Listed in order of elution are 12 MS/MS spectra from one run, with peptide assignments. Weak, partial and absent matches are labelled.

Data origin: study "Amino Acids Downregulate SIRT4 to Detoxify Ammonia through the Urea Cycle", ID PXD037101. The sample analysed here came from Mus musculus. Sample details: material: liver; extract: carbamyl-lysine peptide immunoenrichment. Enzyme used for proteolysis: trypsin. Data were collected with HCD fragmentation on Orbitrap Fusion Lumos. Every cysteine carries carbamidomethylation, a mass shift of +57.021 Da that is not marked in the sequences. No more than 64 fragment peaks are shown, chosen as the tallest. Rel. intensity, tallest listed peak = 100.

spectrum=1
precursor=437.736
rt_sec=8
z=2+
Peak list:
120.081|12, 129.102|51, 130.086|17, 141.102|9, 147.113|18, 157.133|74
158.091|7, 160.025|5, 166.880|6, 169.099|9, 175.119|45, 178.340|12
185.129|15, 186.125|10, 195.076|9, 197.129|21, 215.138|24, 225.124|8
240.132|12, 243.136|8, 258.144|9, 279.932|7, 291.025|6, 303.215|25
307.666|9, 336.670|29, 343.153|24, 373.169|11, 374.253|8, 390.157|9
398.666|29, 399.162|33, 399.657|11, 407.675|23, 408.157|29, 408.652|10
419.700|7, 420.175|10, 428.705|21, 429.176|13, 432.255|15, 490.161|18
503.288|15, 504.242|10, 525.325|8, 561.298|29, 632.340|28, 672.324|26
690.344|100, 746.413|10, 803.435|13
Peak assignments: 175.119 y1 +R, 303.215 y2 +K, 432.255 y3 +E, 561.298 y4 +E, 690.344 y5 +E, 803.435 y6 +L, 185.129 b2 +AL, 158.091 y1-NH3, 672.324 y5-H2O, 336.670 y5-H2O++, 157.133 a2
Top hit: ALEEEKR
Certainty: 55%
Not ruled out: ELAEEKR - 40%

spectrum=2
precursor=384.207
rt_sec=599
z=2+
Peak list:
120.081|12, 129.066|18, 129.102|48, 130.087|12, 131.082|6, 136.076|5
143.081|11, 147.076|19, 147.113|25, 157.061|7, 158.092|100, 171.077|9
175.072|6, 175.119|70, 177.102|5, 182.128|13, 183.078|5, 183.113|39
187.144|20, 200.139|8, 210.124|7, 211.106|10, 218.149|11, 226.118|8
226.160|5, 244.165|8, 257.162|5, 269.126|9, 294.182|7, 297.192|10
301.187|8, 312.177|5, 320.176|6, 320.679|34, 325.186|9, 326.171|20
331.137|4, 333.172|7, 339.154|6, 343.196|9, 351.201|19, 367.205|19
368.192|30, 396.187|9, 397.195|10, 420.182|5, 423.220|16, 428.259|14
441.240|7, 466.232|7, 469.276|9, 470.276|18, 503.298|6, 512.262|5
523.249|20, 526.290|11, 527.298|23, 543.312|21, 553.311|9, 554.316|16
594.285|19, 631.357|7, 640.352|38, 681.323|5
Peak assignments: 147.113 y1 +K, 244.165 y2 +P, 301.187 y3 +G, 320.176 y7++, 129.066 b2 +GA, 226.118 b3 +P, 129.102 y1-H2O, 130.087 y1-NH3
Top hit: GAPGSPGPK
Certainty: 60%
Not ruled out: none

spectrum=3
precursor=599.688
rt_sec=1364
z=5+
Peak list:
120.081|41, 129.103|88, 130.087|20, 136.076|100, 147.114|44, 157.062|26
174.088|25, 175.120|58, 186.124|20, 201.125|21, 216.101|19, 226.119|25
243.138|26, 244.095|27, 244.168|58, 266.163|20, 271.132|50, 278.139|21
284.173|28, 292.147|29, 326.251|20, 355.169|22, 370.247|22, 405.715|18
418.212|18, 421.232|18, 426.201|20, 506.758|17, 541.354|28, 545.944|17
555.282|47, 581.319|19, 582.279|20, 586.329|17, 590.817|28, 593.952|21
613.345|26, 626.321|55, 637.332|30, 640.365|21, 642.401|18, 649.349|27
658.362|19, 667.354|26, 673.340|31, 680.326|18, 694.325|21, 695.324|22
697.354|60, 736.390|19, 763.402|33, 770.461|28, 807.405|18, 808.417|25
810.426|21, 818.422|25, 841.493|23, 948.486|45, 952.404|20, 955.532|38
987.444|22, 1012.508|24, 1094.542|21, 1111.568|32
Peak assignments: 147.114 y1 +K, 284.173 y2 +H, 421.232 y3 +H, 649.349 y5 +DI, 763.402 y6 +N, 948.486 y8 +GQ, 545.944 y14+++, 680.326 b14++, 129.103 y1-H2O, 130.087 y1-NH3, 266.163 y2-H2O, 174.088 a2, 136.076 immonium Y
Top hit: NSSYVHGGVDASGKPQEAVYGQNDIHHK
Certainty: 60%
Not ruled out: none

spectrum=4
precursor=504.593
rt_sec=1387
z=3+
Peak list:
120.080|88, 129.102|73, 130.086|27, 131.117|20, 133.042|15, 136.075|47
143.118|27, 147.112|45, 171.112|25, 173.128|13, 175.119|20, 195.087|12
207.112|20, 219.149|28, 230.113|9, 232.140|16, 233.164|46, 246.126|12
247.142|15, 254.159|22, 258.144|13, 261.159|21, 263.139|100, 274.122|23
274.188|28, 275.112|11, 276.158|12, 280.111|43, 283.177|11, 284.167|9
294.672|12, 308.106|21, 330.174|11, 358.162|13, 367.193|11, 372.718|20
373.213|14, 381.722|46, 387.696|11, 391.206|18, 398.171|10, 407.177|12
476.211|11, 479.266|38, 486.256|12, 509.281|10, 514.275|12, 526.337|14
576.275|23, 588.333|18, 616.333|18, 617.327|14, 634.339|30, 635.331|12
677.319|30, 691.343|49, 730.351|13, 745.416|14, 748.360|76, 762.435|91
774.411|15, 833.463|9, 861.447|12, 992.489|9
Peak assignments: no assignments
Top hit: unassigned

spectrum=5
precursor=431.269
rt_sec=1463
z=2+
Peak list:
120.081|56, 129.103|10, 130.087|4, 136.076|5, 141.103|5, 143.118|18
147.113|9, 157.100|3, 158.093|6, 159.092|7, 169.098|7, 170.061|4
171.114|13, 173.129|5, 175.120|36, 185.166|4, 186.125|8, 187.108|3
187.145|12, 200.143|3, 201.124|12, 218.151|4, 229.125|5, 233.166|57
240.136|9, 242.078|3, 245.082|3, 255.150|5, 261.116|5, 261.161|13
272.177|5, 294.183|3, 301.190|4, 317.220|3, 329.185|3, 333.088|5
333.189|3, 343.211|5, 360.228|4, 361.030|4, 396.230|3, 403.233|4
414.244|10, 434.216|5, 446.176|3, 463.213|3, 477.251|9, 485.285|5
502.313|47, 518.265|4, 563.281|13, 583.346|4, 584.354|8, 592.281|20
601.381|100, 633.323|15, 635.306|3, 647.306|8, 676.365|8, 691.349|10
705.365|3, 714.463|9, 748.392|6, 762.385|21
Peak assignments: 147.113 y1 +K, 218.151 y2 +A, 502.313 y4 +QR, 601.381 y5 +V, 301.190 y5++, 714.463 y6 +L, 261.161 b2 +FL, 360.228 b3 +V, 129.103 y1-H2O, 130.087 y1-NH3, 201.124 y2-NH3, 485.285 y4-NH3, 584.354 y5-NH3, 233.166 a2, 120.081 immonium F
Top hit: FLVQRAK
Certainty: 65%
Not ruled out: none

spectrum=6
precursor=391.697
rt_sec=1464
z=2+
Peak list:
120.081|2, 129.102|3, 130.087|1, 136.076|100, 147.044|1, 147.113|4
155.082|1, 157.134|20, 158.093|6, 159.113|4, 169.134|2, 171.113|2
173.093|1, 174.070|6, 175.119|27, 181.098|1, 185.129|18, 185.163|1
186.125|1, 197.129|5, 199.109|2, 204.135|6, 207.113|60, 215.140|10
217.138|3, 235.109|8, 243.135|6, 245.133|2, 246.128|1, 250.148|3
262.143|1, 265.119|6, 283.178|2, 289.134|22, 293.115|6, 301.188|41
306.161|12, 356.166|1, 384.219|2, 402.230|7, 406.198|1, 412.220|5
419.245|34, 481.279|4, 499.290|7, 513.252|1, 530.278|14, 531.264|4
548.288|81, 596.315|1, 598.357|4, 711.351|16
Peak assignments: no assignments
Top hit: not identified

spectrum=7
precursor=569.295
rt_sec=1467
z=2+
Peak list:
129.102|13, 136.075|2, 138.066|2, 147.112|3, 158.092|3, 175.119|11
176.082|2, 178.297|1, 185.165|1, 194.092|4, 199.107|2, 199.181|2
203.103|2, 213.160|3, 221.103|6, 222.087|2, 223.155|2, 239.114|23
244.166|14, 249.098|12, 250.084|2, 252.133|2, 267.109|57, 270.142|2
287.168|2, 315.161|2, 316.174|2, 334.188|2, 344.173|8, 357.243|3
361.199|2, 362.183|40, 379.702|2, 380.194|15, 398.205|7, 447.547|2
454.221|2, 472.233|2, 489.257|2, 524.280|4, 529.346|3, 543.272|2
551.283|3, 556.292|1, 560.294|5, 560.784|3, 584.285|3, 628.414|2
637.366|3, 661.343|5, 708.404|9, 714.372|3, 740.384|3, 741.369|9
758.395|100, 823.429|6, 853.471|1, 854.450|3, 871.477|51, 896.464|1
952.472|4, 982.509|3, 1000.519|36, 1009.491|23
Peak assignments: 175.119 y1 +R, 361.199 y2 +W, 489.257 y3 +Q, 560.294 y4 +A, 661.343 y5 +T, 758.395 y6 +P, 379.702 y6++, 871.477 y7 +I, 1000.519 y8 +E, 267.109 b2 +HE, 380.194 b3 +I, 158.092 y1-NH3, 344.173 y2-NH3, 472.233 y3-NH3, 543.272 y4-NH3, 740.384 y6-H2O, 741.369 y6-NH3, 853.471 y7-H2O, 854.450 y7-NH3, 982.509 y8-H2O, 249.098 b2-H2O, 362.183 b3-H2O, 239.114 a2, 560.784 precursor-NH3++, 199.107 int(PT), 398.205 int(PTAQ), 584.285 int(PTAQW)
Top hit: HEIPTAQWR
Certainty: 90%
Not ruled out: none

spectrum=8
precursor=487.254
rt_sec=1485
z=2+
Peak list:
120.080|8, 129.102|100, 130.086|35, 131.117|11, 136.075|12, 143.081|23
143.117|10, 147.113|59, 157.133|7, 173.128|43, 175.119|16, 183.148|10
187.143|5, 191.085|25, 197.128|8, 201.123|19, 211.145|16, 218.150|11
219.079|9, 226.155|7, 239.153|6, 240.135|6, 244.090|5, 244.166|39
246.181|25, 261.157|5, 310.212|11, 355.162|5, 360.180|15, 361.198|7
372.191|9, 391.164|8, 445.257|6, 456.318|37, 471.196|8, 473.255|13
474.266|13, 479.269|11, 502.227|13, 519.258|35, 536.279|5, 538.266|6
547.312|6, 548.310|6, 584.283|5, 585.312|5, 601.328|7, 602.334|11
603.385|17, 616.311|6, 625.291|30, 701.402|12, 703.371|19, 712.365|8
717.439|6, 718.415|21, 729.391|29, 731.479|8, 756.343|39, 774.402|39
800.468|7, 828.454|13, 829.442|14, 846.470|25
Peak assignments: no assignments
Top hit: unassigned

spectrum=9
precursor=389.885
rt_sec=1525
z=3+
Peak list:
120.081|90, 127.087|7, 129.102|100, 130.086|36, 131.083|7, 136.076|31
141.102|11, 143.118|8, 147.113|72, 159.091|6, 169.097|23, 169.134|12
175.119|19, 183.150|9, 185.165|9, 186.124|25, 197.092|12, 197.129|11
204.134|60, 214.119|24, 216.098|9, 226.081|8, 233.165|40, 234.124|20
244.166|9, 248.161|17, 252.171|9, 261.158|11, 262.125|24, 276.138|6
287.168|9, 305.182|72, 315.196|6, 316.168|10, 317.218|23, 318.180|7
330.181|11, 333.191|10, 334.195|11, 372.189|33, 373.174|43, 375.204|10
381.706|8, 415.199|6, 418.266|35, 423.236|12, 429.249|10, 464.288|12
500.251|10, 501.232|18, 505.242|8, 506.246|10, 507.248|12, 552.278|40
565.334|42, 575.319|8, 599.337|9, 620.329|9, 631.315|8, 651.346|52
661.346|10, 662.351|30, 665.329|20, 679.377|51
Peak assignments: no assignments
Top hit: unidentified

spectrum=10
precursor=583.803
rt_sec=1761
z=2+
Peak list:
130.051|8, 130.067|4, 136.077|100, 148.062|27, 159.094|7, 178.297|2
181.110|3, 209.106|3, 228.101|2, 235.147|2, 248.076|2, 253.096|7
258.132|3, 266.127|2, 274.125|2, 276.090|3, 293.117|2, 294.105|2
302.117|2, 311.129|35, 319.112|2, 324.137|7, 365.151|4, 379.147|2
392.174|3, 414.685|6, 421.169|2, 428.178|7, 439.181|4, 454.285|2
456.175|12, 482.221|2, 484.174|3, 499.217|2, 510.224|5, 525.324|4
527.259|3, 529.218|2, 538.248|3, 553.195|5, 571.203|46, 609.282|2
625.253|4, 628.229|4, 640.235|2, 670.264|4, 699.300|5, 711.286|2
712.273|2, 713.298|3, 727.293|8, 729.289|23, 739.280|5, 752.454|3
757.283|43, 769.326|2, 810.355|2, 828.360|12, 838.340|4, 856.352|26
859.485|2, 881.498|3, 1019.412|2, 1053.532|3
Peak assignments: no assignments
Top hit: no peptide assigned

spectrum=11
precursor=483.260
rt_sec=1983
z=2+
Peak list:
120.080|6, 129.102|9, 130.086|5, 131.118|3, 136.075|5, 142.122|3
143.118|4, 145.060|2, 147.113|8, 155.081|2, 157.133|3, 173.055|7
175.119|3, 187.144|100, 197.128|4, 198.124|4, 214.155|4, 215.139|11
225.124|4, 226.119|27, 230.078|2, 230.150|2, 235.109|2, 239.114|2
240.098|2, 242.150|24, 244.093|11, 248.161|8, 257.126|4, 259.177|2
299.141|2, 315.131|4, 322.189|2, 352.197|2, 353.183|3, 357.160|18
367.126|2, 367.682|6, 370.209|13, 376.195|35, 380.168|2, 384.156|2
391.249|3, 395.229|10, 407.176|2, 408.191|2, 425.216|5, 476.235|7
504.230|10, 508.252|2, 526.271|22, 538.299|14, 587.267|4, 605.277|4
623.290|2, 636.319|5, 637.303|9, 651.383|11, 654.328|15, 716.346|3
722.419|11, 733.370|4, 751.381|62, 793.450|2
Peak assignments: 147.113 y1 +K, 248.161 y2 +T, 395.229 y3 +F, 526.271 y4 +M, 654.328 y5 +Q, 751.381 y6 +P, 376.195 y6++, 215.139 b2 +TL, 129.102 y1-H2O, 130.086 y1-NH3, 230.150 y2-H2O, 636.319 y5-H2O, 637.303 y5-NH3, 733.370 y6-H2O, 367.682 y6-NH3++, 197.128 b2-H2O, 187.144 a2, 198.124 int(PQ-CO), 226.119 int(PQ), 357.160 int(PQM), 407.176 int(QMF), 504.230 int(PQMF), 605.277 int(PQMFT), 120.080 immonium F
Top hit: TLPQMFTK
Certainty: 90%
Not ruled out: none

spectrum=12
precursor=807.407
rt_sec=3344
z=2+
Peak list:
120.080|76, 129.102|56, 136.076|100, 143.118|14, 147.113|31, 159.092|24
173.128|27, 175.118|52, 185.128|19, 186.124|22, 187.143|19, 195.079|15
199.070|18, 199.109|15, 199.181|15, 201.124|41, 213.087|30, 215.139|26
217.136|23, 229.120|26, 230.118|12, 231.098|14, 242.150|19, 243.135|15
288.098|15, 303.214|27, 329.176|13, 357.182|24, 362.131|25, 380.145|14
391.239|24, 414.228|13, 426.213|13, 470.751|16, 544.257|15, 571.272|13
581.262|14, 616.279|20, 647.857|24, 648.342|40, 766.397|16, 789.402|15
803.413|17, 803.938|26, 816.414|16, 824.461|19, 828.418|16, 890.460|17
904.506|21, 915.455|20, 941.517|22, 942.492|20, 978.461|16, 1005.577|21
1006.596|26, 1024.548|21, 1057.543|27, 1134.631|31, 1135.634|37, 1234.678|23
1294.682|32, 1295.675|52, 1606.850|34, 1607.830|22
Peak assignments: no assignments
Top hit: no peptide assigned